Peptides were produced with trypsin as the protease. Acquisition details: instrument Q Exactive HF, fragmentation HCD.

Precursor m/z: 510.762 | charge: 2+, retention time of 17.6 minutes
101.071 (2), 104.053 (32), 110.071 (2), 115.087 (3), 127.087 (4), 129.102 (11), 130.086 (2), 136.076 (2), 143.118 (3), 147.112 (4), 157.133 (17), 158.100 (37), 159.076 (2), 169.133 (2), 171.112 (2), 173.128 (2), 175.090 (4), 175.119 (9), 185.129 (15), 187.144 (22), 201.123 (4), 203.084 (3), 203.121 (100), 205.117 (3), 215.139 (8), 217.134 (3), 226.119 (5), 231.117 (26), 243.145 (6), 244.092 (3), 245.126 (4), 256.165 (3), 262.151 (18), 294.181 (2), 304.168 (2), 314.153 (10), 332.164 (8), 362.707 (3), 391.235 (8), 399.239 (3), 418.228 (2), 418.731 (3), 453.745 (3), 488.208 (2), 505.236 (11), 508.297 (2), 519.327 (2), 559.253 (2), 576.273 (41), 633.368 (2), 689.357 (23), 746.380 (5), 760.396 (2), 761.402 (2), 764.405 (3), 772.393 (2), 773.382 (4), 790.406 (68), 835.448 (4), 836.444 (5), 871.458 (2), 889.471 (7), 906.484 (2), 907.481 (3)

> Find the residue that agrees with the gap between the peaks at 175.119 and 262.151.
The gap comes to 87.032. The residue that fits is serine (S), residue mass 87.032.

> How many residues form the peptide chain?
Peptide length = 9 residues.

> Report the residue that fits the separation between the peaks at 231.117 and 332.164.
The residue matching the gap of 101.047 is threonine (T), residue mass 101.048.

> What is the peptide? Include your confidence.
MVTLANESR (secure)

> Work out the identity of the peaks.
175.119 → y1
262.151 → y2
505.236 → y4
576.273 → y5
689.357 → y6
790.406 → y7
889.471 → y8
231.117 → b2
332.164 → b3
245.126 → y2-17
488.208 → y4-17
772.393 → y7-18
773.382 → y7-17
871.458 → y8-18
314.153 → b3-18
203.121 → a2
304.168 → a3
157.133 → internal LA-28
173.128 → internal VT-28
185.129 → internal LA
187.144 → internal TL-28
201.123 → internal VT
215.139 → internal TL
244.092 → internal NE
104.053 → imm(M)